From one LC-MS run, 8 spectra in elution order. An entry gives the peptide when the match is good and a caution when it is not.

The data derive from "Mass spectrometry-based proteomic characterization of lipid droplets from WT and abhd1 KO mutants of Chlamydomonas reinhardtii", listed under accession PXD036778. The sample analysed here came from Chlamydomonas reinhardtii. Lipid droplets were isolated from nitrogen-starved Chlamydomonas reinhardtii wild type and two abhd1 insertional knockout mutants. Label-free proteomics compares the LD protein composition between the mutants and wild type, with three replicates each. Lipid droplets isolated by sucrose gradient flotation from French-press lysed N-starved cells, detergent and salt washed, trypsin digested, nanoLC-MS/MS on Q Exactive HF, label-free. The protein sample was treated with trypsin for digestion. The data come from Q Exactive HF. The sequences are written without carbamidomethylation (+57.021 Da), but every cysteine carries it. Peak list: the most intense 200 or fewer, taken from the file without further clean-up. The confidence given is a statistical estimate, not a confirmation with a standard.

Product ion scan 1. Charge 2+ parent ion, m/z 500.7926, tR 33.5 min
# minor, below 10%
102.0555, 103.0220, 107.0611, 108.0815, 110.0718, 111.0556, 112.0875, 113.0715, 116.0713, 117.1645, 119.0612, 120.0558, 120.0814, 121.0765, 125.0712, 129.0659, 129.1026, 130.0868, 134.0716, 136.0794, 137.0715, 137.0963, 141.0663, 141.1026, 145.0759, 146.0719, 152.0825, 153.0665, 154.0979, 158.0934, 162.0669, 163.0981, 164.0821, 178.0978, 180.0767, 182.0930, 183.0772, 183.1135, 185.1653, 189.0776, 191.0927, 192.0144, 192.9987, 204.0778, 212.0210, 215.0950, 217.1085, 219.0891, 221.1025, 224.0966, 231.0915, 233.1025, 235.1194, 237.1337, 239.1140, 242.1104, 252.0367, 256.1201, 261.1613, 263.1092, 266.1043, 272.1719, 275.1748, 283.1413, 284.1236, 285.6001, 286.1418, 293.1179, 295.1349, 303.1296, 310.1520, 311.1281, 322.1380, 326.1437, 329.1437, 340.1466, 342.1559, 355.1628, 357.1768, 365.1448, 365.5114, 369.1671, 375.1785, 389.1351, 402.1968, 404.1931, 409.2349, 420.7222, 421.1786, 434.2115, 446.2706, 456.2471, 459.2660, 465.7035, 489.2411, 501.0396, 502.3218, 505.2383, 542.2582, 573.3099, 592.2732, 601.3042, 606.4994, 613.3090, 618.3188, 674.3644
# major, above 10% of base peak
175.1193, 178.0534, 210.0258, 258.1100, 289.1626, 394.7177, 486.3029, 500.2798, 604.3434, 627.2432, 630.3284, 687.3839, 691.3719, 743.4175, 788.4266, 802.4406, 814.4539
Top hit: none found

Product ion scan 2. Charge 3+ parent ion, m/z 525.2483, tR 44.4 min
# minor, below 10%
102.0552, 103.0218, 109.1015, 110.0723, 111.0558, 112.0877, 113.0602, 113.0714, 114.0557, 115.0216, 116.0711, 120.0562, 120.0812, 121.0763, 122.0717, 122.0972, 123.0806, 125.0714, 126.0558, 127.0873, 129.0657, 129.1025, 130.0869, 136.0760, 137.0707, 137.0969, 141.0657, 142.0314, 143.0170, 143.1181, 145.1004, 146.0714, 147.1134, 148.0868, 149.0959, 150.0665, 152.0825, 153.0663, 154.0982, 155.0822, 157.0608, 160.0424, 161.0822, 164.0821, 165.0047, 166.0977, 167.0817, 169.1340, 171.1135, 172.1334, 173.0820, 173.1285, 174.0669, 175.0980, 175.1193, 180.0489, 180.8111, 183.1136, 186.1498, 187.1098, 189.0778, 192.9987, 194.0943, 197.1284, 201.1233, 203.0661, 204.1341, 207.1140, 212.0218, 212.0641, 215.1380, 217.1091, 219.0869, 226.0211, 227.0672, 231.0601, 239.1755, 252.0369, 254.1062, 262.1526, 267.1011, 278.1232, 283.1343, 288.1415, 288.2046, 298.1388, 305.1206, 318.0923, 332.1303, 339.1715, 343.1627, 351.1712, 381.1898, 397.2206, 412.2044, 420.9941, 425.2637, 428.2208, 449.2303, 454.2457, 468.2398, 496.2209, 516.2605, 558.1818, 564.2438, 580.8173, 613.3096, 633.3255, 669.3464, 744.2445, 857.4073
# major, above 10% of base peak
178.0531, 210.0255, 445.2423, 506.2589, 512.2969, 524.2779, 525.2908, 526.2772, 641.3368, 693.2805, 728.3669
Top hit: none found

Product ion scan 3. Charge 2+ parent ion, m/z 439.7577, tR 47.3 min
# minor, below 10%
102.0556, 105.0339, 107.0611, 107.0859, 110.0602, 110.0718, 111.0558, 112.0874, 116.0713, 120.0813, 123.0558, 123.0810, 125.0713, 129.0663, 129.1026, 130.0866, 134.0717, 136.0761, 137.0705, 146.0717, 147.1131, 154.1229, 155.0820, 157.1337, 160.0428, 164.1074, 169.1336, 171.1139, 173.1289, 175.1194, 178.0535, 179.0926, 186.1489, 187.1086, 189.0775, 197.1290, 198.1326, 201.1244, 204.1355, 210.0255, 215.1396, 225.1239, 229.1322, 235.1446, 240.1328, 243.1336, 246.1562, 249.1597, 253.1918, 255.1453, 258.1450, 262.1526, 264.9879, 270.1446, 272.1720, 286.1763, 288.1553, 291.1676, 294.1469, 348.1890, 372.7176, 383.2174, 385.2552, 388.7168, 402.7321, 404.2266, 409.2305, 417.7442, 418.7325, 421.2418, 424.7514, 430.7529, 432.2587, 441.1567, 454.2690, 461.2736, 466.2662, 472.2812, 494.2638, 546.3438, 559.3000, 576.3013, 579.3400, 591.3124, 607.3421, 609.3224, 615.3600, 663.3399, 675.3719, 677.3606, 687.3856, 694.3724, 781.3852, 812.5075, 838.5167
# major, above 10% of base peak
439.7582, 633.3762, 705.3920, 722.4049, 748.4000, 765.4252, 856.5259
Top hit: TVFLDKR [very low]; SIFIDKR [very low]
Peak identities (first sequence): 112.09 [imm(R-NH3)]; 120.08 [imm(F)]; 173.13 [a2]; 175.12 [y1]; 201.12 [b2]; 348.19 [b3]; 430.75 [precursor-H2O²⁺]; 439.76 [precursor²⁺]; 461.27 [b4]; 576.30 [b5]

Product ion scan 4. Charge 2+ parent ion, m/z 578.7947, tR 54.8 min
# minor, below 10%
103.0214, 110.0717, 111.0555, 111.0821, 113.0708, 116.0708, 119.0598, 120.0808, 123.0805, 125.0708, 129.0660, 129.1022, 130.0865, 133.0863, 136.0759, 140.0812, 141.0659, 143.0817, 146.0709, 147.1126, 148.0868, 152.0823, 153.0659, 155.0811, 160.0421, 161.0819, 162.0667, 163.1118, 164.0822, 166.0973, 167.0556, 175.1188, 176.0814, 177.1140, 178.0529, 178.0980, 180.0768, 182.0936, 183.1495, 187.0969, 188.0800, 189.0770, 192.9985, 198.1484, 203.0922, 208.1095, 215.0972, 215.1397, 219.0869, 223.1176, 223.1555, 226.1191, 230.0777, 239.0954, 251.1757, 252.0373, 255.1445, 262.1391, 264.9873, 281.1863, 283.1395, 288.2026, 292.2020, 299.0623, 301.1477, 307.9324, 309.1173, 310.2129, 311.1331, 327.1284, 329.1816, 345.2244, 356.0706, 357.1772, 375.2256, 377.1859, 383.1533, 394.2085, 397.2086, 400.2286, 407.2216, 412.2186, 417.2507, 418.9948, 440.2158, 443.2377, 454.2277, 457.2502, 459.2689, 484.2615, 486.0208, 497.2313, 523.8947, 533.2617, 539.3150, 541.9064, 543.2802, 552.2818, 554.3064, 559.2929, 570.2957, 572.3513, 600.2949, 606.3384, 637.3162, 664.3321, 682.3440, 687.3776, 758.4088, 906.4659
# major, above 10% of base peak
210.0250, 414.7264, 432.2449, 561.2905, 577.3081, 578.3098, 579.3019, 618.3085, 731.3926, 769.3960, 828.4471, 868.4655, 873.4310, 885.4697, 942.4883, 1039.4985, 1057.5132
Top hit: no peptide assigned

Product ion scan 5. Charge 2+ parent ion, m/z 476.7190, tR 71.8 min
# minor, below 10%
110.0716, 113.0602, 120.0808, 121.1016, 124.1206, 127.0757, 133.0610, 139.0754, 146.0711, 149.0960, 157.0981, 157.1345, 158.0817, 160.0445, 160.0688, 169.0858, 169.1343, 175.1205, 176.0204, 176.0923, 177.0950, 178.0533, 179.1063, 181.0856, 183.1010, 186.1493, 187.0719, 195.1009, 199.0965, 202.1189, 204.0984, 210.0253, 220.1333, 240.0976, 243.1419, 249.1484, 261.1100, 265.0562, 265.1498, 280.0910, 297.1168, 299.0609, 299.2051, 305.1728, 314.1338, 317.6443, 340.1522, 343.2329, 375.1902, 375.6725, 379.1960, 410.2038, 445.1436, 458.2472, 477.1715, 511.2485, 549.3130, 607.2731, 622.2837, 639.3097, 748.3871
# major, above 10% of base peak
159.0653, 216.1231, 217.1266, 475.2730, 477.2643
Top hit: not identified

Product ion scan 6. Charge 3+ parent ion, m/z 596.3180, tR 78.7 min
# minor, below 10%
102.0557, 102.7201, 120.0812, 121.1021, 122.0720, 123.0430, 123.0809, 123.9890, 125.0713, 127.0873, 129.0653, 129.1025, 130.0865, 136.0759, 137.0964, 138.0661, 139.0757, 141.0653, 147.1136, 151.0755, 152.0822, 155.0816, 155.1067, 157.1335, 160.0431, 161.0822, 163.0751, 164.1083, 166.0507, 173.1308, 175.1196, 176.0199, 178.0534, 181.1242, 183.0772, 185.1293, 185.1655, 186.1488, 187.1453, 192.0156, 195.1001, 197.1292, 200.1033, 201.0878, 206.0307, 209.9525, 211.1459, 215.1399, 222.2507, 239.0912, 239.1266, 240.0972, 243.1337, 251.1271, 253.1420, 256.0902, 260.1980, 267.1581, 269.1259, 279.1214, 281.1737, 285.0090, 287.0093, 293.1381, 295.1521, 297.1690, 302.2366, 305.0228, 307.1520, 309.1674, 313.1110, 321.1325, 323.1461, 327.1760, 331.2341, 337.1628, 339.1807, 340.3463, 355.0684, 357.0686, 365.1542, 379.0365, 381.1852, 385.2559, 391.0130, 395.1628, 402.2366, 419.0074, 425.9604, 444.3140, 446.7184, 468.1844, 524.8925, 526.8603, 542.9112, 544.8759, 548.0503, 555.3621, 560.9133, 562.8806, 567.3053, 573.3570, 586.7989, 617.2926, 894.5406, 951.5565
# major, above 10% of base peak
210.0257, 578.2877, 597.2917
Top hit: no confident match

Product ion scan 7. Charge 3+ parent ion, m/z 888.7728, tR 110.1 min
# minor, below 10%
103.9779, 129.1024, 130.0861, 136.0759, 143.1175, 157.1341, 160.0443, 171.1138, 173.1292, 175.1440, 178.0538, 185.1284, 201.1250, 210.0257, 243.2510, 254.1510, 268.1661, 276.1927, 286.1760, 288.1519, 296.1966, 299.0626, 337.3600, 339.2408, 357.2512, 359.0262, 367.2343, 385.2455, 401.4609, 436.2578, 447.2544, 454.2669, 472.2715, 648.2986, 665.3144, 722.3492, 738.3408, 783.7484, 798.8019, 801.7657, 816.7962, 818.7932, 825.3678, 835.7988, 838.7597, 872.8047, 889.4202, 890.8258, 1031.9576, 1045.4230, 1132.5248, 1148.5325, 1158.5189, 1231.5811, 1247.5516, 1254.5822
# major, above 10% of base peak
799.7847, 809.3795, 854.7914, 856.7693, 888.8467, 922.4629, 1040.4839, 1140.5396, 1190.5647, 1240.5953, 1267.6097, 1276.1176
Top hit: none found

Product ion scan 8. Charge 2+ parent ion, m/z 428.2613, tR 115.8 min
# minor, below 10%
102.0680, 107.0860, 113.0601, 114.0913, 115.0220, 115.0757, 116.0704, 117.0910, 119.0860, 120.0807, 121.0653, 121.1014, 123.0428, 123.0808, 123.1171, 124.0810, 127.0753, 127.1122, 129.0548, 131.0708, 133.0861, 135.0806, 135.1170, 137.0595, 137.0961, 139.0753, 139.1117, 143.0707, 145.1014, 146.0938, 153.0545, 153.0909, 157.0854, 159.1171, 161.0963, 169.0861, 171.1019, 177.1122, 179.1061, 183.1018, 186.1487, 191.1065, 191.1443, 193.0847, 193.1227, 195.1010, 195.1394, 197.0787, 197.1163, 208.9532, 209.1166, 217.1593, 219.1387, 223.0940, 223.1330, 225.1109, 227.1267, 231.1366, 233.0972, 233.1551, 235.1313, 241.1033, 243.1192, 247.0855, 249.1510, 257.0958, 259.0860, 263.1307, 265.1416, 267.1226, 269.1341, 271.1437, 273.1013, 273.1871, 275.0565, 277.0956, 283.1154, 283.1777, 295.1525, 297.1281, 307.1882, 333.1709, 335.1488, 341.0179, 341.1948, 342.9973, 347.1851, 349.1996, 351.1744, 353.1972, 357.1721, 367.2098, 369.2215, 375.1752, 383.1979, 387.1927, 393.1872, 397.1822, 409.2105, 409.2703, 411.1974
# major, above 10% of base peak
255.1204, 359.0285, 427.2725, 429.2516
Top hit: no reliable match